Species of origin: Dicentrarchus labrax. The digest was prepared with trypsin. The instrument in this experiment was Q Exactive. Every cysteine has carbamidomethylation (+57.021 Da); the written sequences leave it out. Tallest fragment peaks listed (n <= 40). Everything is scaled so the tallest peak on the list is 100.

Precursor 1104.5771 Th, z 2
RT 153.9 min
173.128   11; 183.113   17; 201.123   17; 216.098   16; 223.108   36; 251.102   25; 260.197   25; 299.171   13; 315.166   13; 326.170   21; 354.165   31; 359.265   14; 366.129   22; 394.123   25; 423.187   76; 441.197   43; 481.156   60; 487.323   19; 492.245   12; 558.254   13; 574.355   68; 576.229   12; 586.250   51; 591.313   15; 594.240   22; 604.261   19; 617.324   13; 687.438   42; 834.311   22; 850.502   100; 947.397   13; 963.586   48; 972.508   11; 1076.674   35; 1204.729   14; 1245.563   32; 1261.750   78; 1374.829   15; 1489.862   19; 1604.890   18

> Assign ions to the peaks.
260.197 [y2 +LK] | 359.265 [y3 +V] | 487.323 [y4 +Q] | 574.355 [y5 +S] | 687.438 [y6 +L] | 850.502 [y7 +Y] | 963.586 [y8 +I] | 1076.674 [y9 +L] | 1204.729 [y10 +Q] | 1261.750 [y11 +G] | 1374.829 [y12 +L] | 1489.862 [y13 +D] | 1604.890 [y14 +D] | 354.165 [b3 +(pyro)-QEI] | 441.197 [b4 +S] | 604.261 [b5 +Y] | 834.311 [b7 +DD] | 947.397 [b8 +L] | 1245.563 [b11 +GQL] | 423.187 [b4-H2O] | 586.250 [b5-H2O] | 326.170 [a3] | 173.128 [int IS-CO] | 183.113 [int IS-H2O] | 201.123 [int IS] | 216.098 [int SQ] | 223.108 [int SY-CO] | 251.102 [int SY] | 299.171 [int LGQ] | 315.166 [int SQV] | 366.129 [int SYD] | 394.123 [int YDD] | 481.156 [int SYDD] | 492.245 [int YLSQ]

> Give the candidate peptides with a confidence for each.
(pyro)-QEISYDDLGQLIYLSQVLK (99%)

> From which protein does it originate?
Cholesterol 24-hydroxylase (LOC127367917, A0A8C4HU88), residues 355 to 373.

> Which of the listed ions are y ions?
y2, y3, y4, y5, y6, y7, y8, y9, y10, y11, y12, y13 and y14.

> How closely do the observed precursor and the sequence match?
The m/z should be 1104.5754 in theory, so the error is +1.6 ppm.

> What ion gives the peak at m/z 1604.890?
The m/z 1604.890 peak is y14, meaning the last 14 residues (DDLGQLIYLSQVLK), charge 1+.